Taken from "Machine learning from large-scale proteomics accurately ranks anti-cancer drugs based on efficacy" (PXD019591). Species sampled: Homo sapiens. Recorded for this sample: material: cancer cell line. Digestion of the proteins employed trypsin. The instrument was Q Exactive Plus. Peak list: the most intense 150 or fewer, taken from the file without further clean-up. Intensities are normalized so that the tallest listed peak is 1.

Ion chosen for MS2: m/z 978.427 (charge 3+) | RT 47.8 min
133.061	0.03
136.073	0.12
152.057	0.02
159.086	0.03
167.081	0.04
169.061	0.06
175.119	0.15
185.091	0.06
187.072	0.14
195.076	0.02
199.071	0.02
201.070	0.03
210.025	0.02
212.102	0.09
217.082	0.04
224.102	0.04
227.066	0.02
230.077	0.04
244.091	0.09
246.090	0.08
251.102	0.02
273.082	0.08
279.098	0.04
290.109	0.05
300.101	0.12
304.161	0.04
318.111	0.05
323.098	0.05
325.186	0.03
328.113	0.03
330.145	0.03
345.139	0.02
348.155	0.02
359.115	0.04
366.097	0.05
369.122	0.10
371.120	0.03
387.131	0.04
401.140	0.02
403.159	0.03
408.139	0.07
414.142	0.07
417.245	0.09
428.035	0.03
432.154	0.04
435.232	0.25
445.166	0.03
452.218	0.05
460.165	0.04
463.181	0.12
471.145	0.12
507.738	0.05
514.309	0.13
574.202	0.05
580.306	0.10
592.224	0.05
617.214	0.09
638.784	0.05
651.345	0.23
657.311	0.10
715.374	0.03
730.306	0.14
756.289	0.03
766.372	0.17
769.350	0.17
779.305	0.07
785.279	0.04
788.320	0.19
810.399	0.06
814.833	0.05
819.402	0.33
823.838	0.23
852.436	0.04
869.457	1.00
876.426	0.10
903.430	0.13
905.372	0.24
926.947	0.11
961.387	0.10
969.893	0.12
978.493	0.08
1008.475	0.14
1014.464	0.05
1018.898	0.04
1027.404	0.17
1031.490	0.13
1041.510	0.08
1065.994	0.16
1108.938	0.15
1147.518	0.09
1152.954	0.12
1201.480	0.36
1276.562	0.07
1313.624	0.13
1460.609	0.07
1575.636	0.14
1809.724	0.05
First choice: (+43.01)-NDQDTWDYTNPNLSGQGDPGSNPNKR
Chance of being right: 0.85
Runners-up: something unlisted - 0.15
PTMs: carbamylation on the N-terminus
Calculated mass: 2932.2608 Da
Matched intensity: 35%
Cleavages seen: 13 of 25
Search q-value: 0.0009
Taxon: Homo sapiens
Order not shown by the fragments: N1-D2, D4-T5, P11-L13, S14-Q16, G17-D18, P19-N22, P23-K25
Peak annotations: 175.12 -> y1 | 514.31 -> y4 | 869.46 -> y8 | 435.23 -> y8++ | 1041.51 -> y10 | 1313.62 -> y13 | 657.31 -> y13++ | 819.40 -> y16++ | 876.43 -> y17++ | 926.95 -> y18++ | 1008.48 -> y19++ | 1065.99 -> y20++ | 273.08 -> b2 | 401.14 -> b3 | 617.21 -> b5 | 852.44 -> y8-NH3 | 810.40 -> y16-H2O++ | 785.28 -> b6-H2O | 325.19 -> PNL internal | 345.14 -> QDT internal | 403.16 -> DTW internal | 460.17 -> DQDT internal | 136.07 -> imm. Y